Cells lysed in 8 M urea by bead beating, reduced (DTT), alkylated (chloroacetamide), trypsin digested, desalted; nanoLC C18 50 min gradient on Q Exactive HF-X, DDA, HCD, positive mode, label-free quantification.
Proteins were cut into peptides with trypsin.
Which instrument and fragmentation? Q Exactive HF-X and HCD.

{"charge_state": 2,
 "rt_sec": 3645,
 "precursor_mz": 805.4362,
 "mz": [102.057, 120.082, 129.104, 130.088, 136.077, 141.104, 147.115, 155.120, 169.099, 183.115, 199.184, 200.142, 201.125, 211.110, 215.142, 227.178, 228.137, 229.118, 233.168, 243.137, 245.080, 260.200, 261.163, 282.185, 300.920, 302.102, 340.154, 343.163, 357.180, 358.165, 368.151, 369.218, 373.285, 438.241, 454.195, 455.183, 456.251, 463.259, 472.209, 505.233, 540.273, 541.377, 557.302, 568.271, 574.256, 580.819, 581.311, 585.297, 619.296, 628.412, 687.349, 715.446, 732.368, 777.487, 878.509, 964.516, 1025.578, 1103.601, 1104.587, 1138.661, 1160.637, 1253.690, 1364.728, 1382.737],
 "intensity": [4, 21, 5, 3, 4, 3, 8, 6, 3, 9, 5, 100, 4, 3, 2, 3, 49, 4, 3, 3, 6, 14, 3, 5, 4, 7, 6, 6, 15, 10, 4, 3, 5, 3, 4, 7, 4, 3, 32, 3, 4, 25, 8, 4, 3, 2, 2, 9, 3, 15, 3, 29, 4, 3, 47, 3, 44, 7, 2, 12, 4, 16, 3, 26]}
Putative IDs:
1. NIEDLFYSSPAILK | almost certain, 99%
Mods: none; Formula: C75H116N16O23; Theoretical neutral mass: 1608.8399 Da; Share of listed intensity explained: 87%; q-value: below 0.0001; Measured neutral mass: 1608.858 Da
What each peak is: [(147.12, "y(1)"), (260.20, "y(2)"), (373.29, "y(3)"), (541.38, "y(5)"), (628.41, "y(6)"), (715.45, "y(7)"), (878.51, "y(8)"), (1025.58, "y(9)"), (1138.66, "y(10)"), (1253.69, "y(11)"), (1382.74, "y(12)"), (228.14, "b(2)"), (357.18, "b(3)"), (472.21, "b(4)"), (585.30, "b(5)"), (732.37, "b(6)"), (129.10, "y(1)-18"), (130.09, "y(1)-17"), (1364.73, "y(12)-18"), (211.11, "b(2)-17"), (340.15, "b(3)-17"), (454.20, "b(4)-18"), (455.18, "b(4)-17"), (568.27, "b(5)-17"), (200.14, "a(2)"), (557.30, "a(5)"), (141.10, "int(PA-28)"), (169.10, "int(PA)"), (199.18, "int(IL-28)"), (215.14, "int(IE-28)"), (227.18, "int(IL)"), (233.17, "int(LF-28)"), (243.14, "int(IE)"), (245.08, "int(ED)"), (261.16, "int(LF)"), (282.19, "int(PAI)"), (343.16, "int(SSPA)"), (358.17, "int(IED)"), (369.22, "int(SPAI)"), (505.23, "int(EDLF)"), (102.06, "imm. E"), (120.08, "imm. F"), (136.08, "imm. Y")]